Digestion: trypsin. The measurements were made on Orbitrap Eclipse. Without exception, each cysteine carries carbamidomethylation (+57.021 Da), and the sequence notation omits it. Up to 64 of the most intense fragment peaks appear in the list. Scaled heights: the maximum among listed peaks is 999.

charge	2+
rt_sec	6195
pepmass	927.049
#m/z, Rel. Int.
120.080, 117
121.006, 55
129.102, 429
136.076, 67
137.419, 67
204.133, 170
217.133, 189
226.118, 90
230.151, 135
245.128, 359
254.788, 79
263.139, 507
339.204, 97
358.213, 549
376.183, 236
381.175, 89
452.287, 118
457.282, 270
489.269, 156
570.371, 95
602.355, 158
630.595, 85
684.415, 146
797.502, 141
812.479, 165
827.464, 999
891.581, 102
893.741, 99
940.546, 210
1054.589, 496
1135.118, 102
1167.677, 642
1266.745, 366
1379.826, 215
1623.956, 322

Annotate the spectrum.
204.133 y2 | 376.183 y4 | 489.269 y5 | 602.355 y6 | 827.464 y8 | 940.546 y9 | 1054.589 y10 | 1167.677 y11 | 1266.745 y12 | 1379.826 y13 | 1623.956 y15 | 812.479 y15^2 | 230.151 b2 | 457.282 b8^2 | 129.102 y1-H2O | 217.133 internal PF-CO | 226.118 internal PQ | 245.128 internal PF | 339.204 internal LPQ | 358.213 internal PFL | 452.287 internal LPQL | 570.371 internal PFLVL | 120.080 imm F

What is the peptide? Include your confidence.
TKPFLVLNLPQLLGDGK, probability 99%